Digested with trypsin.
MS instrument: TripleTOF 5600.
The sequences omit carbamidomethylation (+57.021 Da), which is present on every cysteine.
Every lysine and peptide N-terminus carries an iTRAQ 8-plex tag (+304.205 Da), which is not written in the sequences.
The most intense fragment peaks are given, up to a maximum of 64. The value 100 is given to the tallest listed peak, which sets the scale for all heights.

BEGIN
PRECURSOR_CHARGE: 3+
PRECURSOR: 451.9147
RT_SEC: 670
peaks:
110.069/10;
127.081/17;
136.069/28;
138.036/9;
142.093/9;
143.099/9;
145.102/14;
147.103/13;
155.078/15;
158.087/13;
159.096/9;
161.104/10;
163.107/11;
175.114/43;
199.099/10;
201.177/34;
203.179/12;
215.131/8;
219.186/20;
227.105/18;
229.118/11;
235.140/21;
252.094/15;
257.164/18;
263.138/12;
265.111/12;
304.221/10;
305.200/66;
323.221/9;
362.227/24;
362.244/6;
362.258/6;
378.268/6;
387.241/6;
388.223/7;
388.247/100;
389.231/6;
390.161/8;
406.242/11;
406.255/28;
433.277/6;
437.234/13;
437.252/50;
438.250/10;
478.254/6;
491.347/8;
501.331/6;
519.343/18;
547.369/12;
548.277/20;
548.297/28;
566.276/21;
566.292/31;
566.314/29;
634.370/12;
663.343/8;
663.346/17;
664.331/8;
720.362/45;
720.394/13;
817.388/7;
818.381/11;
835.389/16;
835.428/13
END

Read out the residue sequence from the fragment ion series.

The precursor has m/z 451.9147 and charge 3+, which gives a neutral mass of 1352.722 Da.

We read the y series from the C-terminus, starting from water plus a proton (19.018):
y(n) 437.252: +418.234 = a gap of unknown composition
y(n) 566.292: +129.040 = E
y(n) 663.346: +97.054 = P
y(n) 720.362: +57.016 = G
y(n) 835.389: +115.027 = D
From the last y ion up to MH+: 518.34 = perhaps L/I + T, after taking off the terminal +304.21 (order unknown)

For the b series, read from the N-terminus and start from a proton (1.007):
b1 406.255: +405.248 = T with the terminal +304.21
b2 519.343: +113.088 = L/I
b3 634.370: +115.027 = D

Reading, N- to C-terminus: TLDGPE{418.234} (unresolved stretches are given as masses). Mass does not tell L from I, so L stands for either.

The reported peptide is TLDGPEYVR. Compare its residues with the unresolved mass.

418.234 Da is YVR, whose residues add up to 418.233.
Total: 1352.724 Da calculated, 1352.722 Da from the precursor.

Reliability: very high
Peak labels: 257.164 is y2-17; 378.268 is a1; 406.255 is b1; 437.252 is y3; 491.347 is a2; 501.331 is b2-18; 519.343 is b2; 548.277 is y4-18; 566.292 is y4; 634.370 is b3; 663.346 is y5; 720.362 is y6; 817.388 is y7-18; 818.381 is y7-17; 835.389 is y7